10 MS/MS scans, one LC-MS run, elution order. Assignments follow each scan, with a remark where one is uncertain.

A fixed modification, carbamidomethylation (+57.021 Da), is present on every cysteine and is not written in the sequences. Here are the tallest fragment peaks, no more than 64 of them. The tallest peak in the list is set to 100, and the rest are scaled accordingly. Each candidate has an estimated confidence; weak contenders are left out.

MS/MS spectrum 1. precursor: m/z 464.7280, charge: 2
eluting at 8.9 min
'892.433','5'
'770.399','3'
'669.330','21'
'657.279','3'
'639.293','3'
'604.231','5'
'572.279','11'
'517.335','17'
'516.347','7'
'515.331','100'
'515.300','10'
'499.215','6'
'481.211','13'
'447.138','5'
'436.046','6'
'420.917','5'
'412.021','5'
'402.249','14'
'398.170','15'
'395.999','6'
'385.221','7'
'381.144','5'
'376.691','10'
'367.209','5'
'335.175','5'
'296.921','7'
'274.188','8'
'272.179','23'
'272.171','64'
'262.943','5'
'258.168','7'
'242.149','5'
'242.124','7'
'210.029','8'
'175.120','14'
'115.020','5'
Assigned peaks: y1 (175.120); y2 (272.171); y5 (572.279); y6 (669.330); y6++ (335.175); b7 (657.279); y7-H2O++ (376.691); internal PNAD (398.170)
Candidates:
1. ASTPNADPR (95%)
Elemental formula: C37H61N13O15; Precursor error: +0.5 ppm

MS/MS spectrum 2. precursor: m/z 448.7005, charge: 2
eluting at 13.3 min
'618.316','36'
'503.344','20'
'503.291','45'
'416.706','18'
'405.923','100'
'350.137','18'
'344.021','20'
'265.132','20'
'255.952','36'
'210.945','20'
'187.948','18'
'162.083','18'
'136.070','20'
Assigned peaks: y4 (503.291); y5 (618.316); precursor-CH4SO++ (416.706)
Candidates:
1. M[Oxidation]MDLSQR (55%)
2. MM[Oxidation]DLSQR (35%)
The fragments leave the site open.

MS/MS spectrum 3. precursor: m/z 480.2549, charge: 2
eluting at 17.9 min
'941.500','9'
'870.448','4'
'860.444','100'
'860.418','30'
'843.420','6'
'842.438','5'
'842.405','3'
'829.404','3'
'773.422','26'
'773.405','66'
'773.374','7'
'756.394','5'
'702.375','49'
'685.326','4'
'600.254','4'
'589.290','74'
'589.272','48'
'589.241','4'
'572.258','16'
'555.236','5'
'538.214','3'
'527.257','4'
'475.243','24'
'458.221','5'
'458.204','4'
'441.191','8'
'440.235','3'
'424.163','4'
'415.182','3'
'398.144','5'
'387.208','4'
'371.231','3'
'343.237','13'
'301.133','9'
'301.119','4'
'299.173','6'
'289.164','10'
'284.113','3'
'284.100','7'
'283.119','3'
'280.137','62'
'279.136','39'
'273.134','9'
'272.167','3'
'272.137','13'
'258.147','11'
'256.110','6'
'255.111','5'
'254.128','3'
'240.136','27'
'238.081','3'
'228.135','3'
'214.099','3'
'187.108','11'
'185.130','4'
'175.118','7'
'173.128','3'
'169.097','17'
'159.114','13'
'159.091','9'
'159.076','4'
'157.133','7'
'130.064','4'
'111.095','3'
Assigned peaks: y1 (175.118); y2 (289.164); y3 (475.243); y4 (589.290); y5 (702.375); y6 (773.405); y6++ (387.208); y7 (860.444); b2 (187.108); b3 (258.147); b4 (371.231); y2-NH3 (272.137); y3-NH3 (458.221); y4-NH3 (572.258); y6-NH3 (756.394); y7-H2O (842.438); y7-NH3 (843.420); b2-H2O (169.097); b3-H2O (240.136); a2 (159.114); a4 (343.237); internal AI-CO (157.133); internal SA (159.076); internal AI (185.130); internal IN (228.135); internal NW-CO (273.134); internal AIN (299.173); internal NW (301.133); imm W (159.091)
Candidates:
1. VSAINWNR (99%)
Elemental formula: C42H66N14O12; Precursor error: -3.3 ppm

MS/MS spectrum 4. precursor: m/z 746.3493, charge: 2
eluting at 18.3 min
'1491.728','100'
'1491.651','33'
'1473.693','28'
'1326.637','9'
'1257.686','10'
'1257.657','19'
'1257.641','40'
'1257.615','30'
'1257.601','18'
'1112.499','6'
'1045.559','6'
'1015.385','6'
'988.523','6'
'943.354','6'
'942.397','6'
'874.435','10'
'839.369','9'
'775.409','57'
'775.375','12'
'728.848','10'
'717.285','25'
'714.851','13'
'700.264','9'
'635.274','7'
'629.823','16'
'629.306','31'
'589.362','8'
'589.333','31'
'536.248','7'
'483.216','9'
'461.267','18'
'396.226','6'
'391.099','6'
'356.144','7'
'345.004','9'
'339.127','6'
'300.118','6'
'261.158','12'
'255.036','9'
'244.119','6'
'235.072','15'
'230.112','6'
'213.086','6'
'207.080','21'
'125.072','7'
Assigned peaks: y2 (261.158); y4 (461.267); y6 (589.333); y7 (775.409); y9 (988.523); y10 (1045.559); y12 (1257.615); y12++ (629.306); b2 (235.072); b7 (717.285); y13-H2O (1326.637); b7-NH3 (700.264); b8-CH4SO (839.369); b9-NH3 (943.354); a2 (207.080); internal GAT (230.112); internal SPD (300.118); internal PDGNV (483.216)
Candidates:
1. M[Oxidation]SPDGNVWGATVNK (99%)
Elemental formula: C63H98N18O22S; Precursor error: +1.1 ppm

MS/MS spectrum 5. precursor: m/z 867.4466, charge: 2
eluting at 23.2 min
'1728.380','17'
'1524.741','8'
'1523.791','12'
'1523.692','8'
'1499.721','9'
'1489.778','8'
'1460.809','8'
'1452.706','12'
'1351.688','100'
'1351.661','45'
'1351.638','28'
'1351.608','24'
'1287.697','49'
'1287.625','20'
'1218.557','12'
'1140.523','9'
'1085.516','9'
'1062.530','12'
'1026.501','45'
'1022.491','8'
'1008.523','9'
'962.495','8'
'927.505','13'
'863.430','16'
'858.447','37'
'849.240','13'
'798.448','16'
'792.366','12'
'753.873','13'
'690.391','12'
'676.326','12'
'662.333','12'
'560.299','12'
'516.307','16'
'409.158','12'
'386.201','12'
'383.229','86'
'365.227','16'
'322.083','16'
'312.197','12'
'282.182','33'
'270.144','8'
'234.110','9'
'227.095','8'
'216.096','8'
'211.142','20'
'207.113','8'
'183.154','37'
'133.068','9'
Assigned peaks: y5 (516.307); y8 (863.430); y9 (1026.501); y12 (1351.661); y12++ (676.326); y13 (1452.706); b2 (211.142); b3 (282.182); b4 (383.229); b11 (1218.557); y4-NH3 (386.201); y9-CH4SO (962.495); y14-NH3++ (753.873); b7-H2O (690.391); b14-NH3 (1499.721); precursor-H2O++ (858.447); internal ATP (270.144)
Candidates:
1. PIATPEVYAEM[Oxidation]LGQAK (90%)
Elemental formula: C77H124N18O25S; Precursor error: +4.7 ppm

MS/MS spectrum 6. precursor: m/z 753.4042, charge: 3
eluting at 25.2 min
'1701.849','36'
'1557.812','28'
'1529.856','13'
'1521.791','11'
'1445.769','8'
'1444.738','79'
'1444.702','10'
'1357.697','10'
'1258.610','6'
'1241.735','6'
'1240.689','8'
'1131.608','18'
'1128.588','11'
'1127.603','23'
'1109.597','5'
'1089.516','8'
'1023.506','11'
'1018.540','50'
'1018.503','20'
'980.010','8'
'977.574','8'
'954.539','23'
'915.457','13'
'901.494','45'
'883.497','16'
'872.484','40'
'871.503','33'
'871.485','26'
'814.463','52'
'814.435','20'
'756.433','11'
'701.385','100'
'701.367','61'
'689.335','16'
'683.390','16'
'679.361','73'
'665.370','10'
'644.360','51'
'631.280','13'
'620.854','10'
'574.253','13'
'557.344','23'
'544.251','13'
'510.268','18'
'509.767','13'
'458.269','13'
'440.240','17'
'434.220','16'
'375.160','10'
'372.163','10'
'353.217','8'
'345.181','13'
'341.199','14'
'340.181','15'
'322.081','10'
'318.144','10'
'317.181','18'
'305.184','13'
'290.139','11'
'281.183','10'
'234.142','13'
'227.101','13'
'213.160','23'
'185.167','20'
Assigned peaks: y2 (234.142); y3 (305.184); y4 (434.220); y9 (871.485); y10 (1018.540); y10++ (509.767); y11 (1131.608); y13 (1357.697); y13++ (679.361); y17 (1701.849); y20++ (980.010); y21++ (1023.506); b2 (213.160); b5 (458.269); b7 (644.360); b8 (701.385); b9 (814.463); b10 (901.494); b12 (1127.603); b13 (1240.689); b15 (1444.738); b16 (1557.812); b10-H2O (883.497); b12-H2O (1109.597); a2 (185.167); internal PE (227.101)
Candidates:
1. IVSTGVSGLSPEIM[Oxidation]GLGPIEASK (99%)
Elemental formula: C98H168N24O34S; Precursor error: +1.4 ppm

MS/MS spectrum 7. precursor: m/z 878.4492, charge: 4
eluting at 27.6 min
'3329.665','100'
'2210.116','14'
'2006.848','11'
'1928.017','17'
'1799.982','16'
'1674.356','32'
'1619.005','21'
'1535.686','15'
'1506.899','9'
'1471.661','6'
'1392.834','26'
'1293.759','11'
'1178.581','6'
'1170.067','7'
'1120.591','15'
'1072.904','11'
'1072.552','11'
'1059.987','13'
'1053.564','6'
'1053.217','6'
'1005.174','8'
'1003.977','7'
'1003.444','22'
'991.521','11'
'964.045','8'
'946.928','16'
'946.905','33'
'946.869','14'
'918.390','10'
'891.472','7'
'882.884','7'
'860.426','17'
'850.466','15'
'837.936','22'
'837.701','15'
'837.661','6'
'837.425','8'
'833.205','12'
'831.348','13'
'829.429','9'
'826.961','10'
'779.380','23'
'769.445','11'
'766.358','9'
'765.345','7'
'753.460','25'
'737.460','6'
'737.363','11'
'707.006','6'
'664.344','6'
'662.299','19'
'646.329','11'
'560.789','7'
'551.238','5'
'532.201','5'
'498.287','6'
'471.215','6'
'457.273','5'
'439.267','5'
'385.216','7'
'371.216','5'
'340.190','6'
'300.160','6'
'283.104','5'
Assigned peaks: y6 (831.348); y12 (1535.686); y14++ (882.884); y15++ (918.390); y16++ (946.905); y17++ (1003.444); y18++ (1059.987); y18+++ (707.006); y27+++ (1005.174); b3 (300.160); b5 (498.287); b8 (769.445); b13 (1293.759); b14 (1392.834); b15++ (753.460); b16 (1619.005); internal PEL (340.190)
Candidates:
1. LADVVSAIGKPELVIIGANDPEAM[Oxidation]FLHTEECR (90%)
Elemental formula: C153H248N40O50S2; Precursor error: +4.1 ppm

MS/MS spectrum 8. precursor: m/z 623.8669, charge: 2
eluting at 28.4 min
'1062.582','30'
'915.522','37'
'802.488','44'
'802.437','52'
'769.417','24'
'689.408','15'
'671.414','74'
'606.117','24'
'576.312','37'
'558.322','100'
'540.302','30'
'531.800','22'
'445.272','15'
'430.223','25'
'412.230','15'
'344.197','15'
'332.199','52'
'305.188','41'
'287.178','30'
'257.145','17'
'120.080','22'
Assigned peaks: y6 (558.322); y7 (671.414); y8 (802.437); y9 (915.522); y10 (1062.582); y10++ (531.800); b3 (332.199); b4 (445.272); b5 (576.312); b6 (689.408); y6-H2O (540.302); imm F (120.080)
Candidates:
1. IAFLMLPGVGTK (90%)
Elemental formula: C59H99N13O14S; Precursor error: +3.0 ppm

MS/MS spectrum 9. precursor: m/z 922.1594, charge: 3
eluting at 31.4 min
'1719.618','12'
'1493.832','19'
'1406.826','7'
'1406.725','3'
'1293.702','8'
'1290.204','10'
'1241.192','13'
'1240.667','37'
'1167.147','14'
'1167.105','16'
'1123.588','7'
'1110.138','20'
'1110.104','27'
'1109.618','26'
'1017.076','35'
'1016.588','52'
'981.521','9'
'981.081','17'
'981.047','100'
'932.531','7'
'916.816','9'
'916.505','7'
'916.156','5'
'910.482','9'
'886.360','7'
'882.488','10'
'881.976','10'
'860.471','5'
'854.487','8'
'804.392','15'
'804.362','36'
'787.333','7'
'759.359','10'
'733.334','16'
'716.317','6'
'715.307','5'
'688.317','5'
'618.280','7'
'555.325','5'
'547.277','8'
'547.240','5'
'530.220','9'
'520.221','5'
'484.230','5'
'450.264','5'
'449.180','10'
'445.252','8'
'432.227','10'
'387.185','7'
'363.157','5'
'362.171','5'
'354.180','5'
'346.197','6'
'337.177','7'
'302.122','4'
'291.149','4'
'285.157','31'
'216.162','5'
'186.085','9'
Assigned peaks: y4 (445.252); y8 (910.482); y9 (981.521); y11 (1123.588); y13 (1293.702); y15 (1493.832); y17++ (854.487); y19++ (932.531); y20++ (981.047); y21++ (1016.588); y22++ (1109.618); y23++ (1167.105); y24++ (1240.667); y25++ (1290.204); b2 (186.085); b3 (285.157); b4 (432.227); b5 (547.240); b6 (733.334); b7 (804.362); b5-NH3 (530.220); b6-H2O (715.307); b6-NH3 (716.317); b7-NH3 (787.333); precursor-H2O+++ (916.156); internal VFD (362.171); internal FDW (449.180); internal FDWA (520.221)
Candidates:
1. GQVFDWAPGVTLSLGLAAAHQSIVGNR (99%)
Elemental formula: C124H194N36O36; Precursor error: +3.9 ppm

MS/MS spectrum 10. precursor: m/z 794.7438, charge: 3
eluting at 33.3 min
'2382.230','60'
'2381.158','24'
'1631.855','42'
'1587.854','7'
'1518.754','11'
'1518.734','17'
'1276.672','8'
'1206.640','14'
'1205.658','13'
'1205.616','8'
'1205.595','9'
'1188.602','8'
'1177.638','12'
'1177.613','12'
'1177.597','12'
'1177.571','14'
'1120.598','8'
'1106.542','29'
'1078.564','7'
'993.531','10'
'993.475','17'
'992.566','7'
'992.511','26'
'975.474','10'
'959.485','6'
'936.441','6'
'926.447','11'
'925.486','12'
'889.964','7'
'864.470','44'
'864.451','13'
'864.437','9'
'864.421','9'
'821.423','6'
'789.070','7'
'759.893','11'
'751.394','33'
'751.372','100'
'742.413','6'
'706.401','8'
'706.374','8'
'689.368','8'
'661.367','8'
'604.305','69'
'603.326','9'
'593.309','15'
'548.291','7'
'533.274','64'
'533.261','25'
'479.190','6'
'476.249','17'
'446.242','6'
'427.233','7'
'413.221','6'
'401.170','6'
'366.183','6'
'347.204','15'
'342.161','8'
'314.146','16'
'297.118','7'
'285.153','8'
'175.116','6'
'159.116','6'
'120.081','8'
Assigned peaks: y1 (175.116); y3 (347.204); y4 (476.249); y5 (533.261); y6 (604.305); y7 (751.372); y8 (864.451); y9 (992.511); y11 (1177.597); y12 (1276.672); b3 (366.183); b5 (593.309); b6 (706.401); b7 (821.423); b8 (936.441); b9 (993.475); b10 (1106.542); b11 (1205.616); b14 (1518.754); b15 (1631.855); b6-NH3 (689.368); b9-H2O (975.474); b11-NH3 (1188.602); precursor-NH3+++ (789.070); internal VGQ (285.153); internal GQQ (314.146); internal GQQL (427.233); internal AFNL (446.242); imm F (120.081)
Candidates:
1. FAFNLLDDGLVGQQLFAGEATR (99%)
Elemental formula: C108H164N28O33; Precursor error: +3.4 ppm

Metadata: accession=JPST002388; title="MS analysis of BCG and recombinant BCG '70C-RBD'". Sample conditions: organism: Mycobacterium bovis BCG; medium: Sauton medium; extract: SDS-PAGE gel band, in-gel trypsin digest. Enzyme: trypsin. Mass spectrometer: TripleTOF 5600.